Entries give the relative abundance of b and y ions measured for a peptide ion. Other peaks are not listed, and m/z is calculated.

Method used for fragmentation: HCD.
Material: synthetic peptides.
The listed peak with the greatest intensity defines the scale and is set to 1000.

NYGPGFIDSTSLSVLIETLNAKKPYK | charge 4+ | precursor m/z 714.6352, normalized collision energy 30
m/z 147.113: 321 = y1
m/z 268.166: 83 = y4++
m/z 278.114: 699 = b2
m/z 335.135: 263 = b3
m/z 407.229: 693 = y3
m/z 489.209: 54 = b5
m/z 506.308: 46 = y13+++
m/z 531.819: 72 = y9++
m/z 535.319: 267 = y14+++
m/z 535.324: 267 = y4
m/z 596.340: 398 = y10++
m/z 636.278: 556 = b6
m/z 652.882: 578 = y11++
m/z 709.424: 951 = y12++
m/z 758.958: 342 = y13++
m/z 802.475: 1000 = y14++
m/z 848.499: 263 = y7
m/z 849.455: 214 = b24+++
m/z 859.017: 392 = y15++
m/z 864.389: 151 = b8
m/z 902.533: 479 = y16++
m/z 961.583: 79 = y8
m/z 996.572: 236 = y18++
m/z 1054.086: 381 = y19++
m/z 1062.631: 174 = y9
m/z 1191.673: 238 = y10

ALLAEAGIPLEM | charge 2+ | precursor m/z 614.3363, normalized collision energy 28
m/z 150.058: 392 = y1
m/z 185.128: 199 = b2
m/z 279.101: 153 = y2
m/z 298.213: 121 = b3
m/z 489.238: 1000 = y4
m/z 498.292: 69 = b5
m/z 569.329: 122 = b6
m/z 626.351: 448 = b7
m/z 730.380: 92 = y7
m/z 739.435: 466 = b8
m/z 836.488: 104 = b9

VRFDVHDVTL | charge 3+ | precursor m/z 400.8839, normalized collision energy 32
m/z 132.102: 156 = y1
m/z 233.150: 13 = y2
m/z 256.177: 12 = b2
m/z 377.703: 159 = b6++
m/z 403.245: 4 = b3
m/z 435.217: 1000 = b7++
m/z 484.751: 54 = b8++
m/z 518.272: 231 = b4
m/z 535.275: 13 = b9++
m/z 617.341: 233 = b5
m/z 754.399: 32 = b6
m/z 869.426: 51 = b7
m/z 968.495: 4 = b8